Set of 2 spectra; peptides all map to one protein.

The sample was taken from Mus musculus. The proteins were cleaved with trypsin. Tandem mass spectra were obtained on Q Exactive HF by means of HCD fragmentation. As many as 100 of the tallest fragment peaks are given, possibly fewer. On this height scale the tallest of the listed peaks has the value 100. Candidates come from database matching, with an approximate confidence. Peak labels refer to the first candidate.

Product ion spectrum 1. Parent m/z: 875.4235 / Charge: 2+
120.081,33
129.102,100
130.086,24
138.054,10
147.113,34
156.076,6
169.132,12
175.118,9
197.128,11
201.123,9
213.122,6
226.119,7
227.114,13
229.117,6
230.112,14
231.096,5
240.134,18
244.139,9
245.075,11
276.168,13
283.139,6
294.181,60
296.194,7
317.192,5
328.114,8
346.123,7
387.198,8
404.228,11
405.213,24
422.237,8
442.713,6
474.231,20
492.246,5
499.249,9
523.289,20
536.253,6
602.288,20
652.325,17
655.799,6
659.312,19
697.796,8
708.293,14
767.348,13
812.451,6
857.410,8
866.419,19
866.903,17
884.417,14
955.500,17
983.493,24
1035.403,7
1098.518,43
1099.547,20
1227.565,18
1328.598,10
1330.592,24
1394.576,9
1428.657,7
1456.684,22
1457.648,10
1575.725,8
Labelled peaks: imm F = 120.081, y1-H2O+ = 129.102, y1-NH3+ = 130.086, y1+ = 147.113, internal PQ = 226.119, b2-NH3+ = 227.114, internal TQ = 230.112, internal TE = 231.096, b2+ = 244.139, internal DE = 245.075, y2-H2O+ = 276.168, internal QGP = 283.139, y2+ = 294.181, a3+ = 317.192, internal DET-H2O = 328.114, internal DET = 346.123, internal RTE = 387.198, y3-H2O+ = 404.228, y3-NH3+ = 405.213, y3+ = 422.237, b8++ = 442.713, b4+ = 474.231, b9++ = 492.246, y4+ = 523.289, b5+ = 602.288, y5+ = 652.325, b12-H2O++ = 655.799, b6+ = 659.312, y6+ = 767.348, y7+ = 866.419, parent-NH3++ = 866.903, b8+ = 884.417, a9+ = 955.500, b9+ = 983.493, b10+ = 1098.518, b11+ = 1227.565, b12+ = 1328.598, b13+ = 1456.684
Proposed sequence: SRTEQGPQVDETQFK
Confidence: confident

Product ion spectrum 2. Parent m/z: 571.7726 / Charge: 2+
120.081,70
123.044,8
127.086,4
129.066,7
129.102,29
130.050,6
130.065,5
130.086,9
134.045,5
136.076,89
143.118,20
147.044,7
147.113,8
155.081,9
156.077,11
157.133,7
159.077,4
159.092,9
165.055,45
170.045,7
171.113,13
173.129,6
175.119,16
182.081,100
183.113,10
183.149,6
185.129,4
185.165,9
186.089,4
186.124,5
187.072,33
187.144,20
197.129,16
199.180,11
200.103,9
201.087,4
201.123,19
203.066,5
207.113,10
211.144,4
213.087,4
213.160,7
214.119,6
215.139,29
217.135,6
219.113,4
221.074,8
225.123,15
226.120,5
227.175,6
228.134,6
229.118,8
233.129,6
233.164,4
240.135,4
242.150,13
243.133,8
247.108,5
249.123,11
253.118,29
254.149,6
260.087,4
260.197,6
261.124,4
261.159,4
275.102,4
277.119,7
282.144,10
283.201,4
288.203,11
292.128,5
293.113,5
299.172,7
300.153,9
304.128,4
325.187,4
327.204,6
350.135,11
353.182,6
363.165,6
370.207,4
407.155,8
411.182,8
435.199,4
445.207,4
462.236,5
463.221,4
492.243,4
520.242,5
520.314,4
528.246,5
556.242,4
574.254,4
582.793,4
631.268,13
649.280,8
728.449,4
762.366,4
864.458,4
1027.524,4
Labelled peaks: imm Y = 136.076, y1+ = 182.081, a2+ = 215.139, b2-H2O+ = 225.123, b2+ = 243.133, y2+ = 253.118, b3-H2O+ = 282.144, internal GLQ = 299.172, b3+ = 300.153, internal GEY = 350.135, y3-H2O+ = 363.165, internal GLQA = 370.207, internal GEYG = 407.155, internal YGLQ = 462.236, internal LGEY = 463.221, b5-H2O+ = 574.254, b6-H2O+ = 631.268, b6+ = 649.280, b7+ = 762.366
Proposed sequence: ELGEYGLQAY
Confidence: confident

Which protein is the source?
Aldehyde dehydrogenase, mitochondrial (Aldh2, P47738).

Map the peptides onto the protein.
SRTEQGPQVDETQFK (356-370), ELGEYGLQAY (495-504).

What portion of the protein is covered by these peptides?
Sequence coverage is 5% (25 of 519 residues).